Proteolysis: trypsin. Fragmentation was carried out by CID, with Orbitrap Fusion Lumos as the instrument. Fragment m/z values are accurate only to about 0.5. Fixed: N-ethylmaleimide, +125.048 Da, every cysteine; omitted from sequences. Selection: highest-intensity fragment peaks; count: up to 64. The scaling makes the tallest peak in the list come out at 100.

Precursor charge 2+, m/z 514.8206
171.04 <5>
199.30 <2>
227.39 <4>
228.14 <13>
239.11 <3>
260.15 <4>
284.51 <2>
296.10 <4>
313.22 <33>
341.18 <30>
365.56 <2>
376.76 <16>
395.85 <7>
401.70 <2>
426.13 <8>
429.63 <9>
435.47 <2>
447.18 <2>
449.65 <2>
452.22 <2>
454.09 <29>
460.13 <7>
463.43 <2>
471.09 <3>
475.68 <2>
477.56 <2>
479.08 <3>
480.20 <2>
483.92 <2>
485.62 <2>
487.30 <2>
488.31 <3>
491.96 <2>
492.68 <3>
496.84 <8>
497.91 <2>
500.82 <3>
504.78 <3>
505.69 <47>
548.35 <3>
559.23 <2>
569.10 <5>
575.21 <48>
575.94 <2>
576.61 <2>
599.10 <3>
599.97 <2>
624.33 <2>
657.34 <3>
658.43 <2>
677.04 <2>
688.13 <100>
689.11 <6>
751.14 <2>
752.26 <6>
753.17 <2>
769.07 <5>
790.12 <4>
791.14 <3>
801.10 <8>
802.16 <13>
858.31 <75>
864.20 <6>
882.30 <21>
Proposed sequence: GLGLLDSIIK
P(correct): 99%
Mods: none
Chemical formula: C47H85N11O14
Calculated monoisotopic mass: 1027.6277 Da
Observed mass: 1027.627 Da
Annotated peaks: y2 (260.15); y4 (460.13); y5 (575.21); y6 (688.13); y7 (801.10); y8 (858.31); y8^2 (429.63); b2 (171.04); b3 (228.14); b4 (341.18); b5 (454.09); b6 (569.10); b9 (882.30); b9-H2O (864.20); a5 (426.13); parent-H2O^2 (505.69); y6 M+1 (689.11)